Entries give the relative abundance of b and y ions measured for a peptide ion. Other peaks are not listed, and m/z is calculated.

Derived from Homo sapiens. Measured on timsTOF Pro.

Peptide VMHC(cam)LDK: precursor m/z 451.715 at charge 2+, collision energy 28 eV
262.14 55 y2+
368.18 53 b3+
375.22 100 y3+
528.21 67 b4+
535.25 60 y4+
672.31 83 y5+
756.32 50 b6+
803.35 6 y6+

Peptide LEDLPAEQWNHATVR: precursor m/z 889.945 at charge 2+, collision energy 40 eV
358.16 87 b3+
471.24 42 b4+
568.30 58 b5+
583.33 91 y5+
697.37 47 y6+
1011.51 33 y8+
1140.55 52 y9+
1308.64 100 y11+

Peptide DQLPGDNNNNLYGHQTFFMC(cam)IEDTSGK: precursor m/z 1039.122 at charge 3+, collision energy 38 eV
244.09 65 b2+
357.18 39 b3+
392.21 63 y4+
454.23 42 b4+
507.24 53 y5+
511.25 36 b5+
626.28 50 b6+
636.28 36 y6+
749.37 18 y7+
854.36 74 b8+
879.38 49 y15++
968.41 46 b9+
1038.46 76 b18++
1040.44 100 y9+
1131.50 63 y19++
1187.51 40 y10+
1331.57 13 y23++
1334.58 40 y11+
1380.09 52 y24++
1436.64 36 y25++

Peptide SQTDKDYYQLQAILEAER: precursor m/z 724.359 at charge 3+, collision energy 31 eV
317.15 80 b3+
504.24 43 y4+
565.24 68 b9++
617.33 23 y5+
675.29 69 b6+
721.33 58 b12++
730.41 68 y6+
801.45 90 y7+
834.42 46 b14++
838.36 51 b7+
927.97 100 y15++
929.51 18 y8+
978.49 54 y16++
1001.42 29 b8+
1042.52 29 y17++
1042.59 46 y9+
1242.56 41 b10+

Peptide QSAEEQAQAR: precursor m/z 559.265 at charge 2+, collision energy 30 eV
216.10 16 b2+
246.16 17 y2+
374.21 18 y3+
416.18 15 b4+
445.25 40 y4+
545.22 17 b5+
573.31 45 y5+
673.28 10 b6+
702.35 100 y6+
831.40 59 y7+
902.43 75 y8+
989.46 50 y9+

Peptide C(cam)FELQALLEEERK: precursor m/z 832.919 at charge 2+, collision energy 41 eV
308.11 74 b2+
432.26 30 y3+
437.15 18 b3+
550.23 43 b4+
561.30 44 y4+
678.29 54 b5+
690.34 26 y5+
749.33 29 b6+
803.43 24 y6+
862.41 58 b7+
916.51 19 y7+
987.55 100 y8+
1104.54 31 b9+
1115.61 29 y9+
1228.69 46 y10+
1357.73 22 y11+

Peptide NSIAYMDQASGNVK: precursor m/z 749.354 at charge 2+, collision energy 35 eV
246.18 58 y2+
315.17 100 b3+
360.22 60 y3+
386.20 43 b4+
504.28 59 y5+
549.27 93 b5+
575.31 57 y6+
703.37 62 y7+
818.40 68 y8+
949.44 58 y9+
1112.50 41 y10+
1183.54 95 y11+
1296.63 23 y12+

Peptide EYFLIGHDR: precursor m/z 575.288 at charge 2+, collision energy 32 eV
427.20 57 y3+
440.18 36 b3+
484.23 100 y4+
597.31 75 y5+
710.39 60 y6+
857.46 40 y7+

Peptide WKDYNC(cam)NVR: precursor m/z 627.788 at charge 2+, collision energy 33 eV
274.19 6 y2+
315.18 6 b2+
388.23 6 y3+
430.21 14 b3+
548.26 9 y4+
593.27 1 b4+
662.30 16 y5+
707.31 2 b5+
825.37 26 y6+
867.35 3 b6+
940.39 100 y7+
981.39 2 b7+
1068.49 12 y8+
1080.46 4 b8+

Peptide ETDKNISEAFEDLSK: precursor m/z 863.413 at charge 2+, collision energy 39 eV
347.23 92 y3+
588.26 36 b5+
701.35 100 b6+
738.37 62 y6+
788.38 20 b7+
809.40 47 y7+
938.45 63 y8+
988.46 28 b9+
1025.48 74 y9+
1252.61 18 y11+

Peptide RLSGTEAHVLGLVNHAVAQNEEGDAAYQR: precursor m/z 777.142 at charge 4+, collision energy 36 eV
304.66 53 y5++
426.72 69 b8++
455.21 74 y8++
466.24 54 y3+
476.25 67 b9++
515.29 5 b5+
519.73 18 y9++
532.80 48 b10++
537.28 54 y4+
561.31 85 b11++
576.75 55 y10++
608.32 54 y5+
617.85 81 b12++
640.78 100 y11++
644.34 38 b6+
667.38 57 b13++
676.30 52 y12++
715.37 31 b7+
723.34 46 y6+
724.40 82 b14++
780.36 56 y7+
792.93 38 b15++
828.45 71 b16++
829.88 66 y15++
852.43 64 b8+
877.99 56 b17++
886.90 13 y16++
909.41 80 y8+
913.51 57 b18++
951.50 48 b9+
977.53 52 b19++
1021.49 65 y19++
1038.45 36 y9+
1078.03 52 y20++
1099.08 47 b21++
1127.56 55 y21++
1152.49 29 y10+
1280.55 55 y11+
1351.59 21 y12+

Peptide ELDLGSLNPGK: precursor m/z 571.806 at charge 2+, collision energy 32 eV
243.13 40 b2+
301.19 100 y3+
358.16 37 b3+
415.23 34 y4+
528.27 62 b5+
528.31 56 y5+
615.30 31 b6+
615.35 25 y6+
672.37 31 y7+
785.45 61 y8+
900.48 70 y9+
996.50 33 b10+